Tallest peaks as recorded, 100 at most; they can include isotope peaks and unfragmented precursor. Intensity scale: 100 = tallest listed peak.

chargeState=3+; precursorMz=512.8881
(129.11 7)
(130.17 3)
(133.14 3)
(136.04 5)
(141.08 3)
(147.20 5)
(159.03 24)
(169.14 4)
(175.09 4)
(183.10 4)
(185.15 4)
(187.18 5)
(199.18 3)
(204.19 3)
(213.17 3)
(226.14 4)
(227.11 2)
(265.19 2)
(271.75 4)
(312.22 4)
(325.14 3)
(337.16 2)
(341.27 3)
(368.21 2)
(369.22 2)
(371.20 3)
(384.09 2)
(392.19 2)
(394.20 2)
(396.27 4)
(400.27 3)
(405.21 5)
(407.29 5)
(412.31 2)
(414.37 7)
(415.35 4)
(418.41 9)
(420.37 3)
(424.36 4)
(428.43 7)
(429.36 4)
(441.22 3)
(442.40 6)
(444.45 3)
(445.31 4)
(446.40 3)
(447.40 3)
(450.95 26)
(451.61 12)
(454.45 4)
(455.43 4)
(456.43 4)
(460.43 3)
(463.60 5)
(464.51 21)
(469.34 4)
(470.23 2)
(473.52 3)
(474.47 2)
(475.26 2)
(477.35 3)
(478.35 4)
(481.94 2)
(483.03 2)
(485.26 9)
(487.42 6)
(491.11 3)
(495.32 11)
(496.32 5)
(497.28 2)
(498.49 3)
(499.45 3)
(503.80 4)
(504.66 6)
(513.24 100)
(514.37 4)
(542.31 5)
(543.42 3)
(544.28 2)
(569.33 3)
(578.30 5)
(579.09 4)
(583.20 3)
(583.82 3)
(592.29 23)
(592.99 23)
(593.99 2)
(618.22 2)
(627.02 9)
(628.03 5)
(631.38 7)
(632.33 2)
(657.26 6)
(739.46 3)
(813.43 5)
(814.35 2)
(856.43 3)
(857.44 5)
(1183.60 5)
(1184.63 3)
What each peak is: 175.09 (y1 +R) | 405.21 (y3 +TE) | 542.31 (y4 +H) | 657.26 (y5 +D) | 813.43 (y7 +GV) | 407.29 (y7^2+) | 487.42 (y8^2+ +C[Carbamidomethyl]) | 187.18 (b2 +SV) | 498.49 (b9^2+) | 169.14 (b2-18) | 159.03 (a2) | 418.41 (y11-98^3+ or y10^3+) | 450.95 (y11^3+ or b4) | 627.02 (y11-98^2+ or y10^2+) | 814.35 (y7 M+1)
Likeliest peptide: SVPS[Phospho]LC[Carbamidomethyl]GVDHTER (strong, 95%)
Modifications: phosphorylation on S4 and carbamidomethylation on C6; Calculated monoisotopic mass: 1535.6440 Da; Error: -1.0 ppm; Intensity explained: 20%; Bonds covered: 7 of 12; Precursor neutral mass: 1535.642 Da; Order not shown by the fragments: S1-V2, P3-L5, G7-V8, T11-E12

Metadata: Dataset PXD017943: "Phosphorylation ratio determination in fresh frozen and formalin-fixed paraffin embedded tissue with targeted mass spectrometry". The sample material stems from Homo sapiens. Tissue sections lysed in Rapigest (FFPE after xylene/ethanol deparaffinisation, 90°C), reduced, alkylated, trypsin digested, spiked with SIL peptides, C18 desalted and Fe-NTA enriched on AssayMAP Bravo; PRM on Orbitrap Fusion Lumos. Sample conditions: material: fresh frozen brain tissue; clinical group: normal brain. MS instrument: Orbitrap Fusion Lumos. Expect fragment mass errors of up to 0.5 m/z.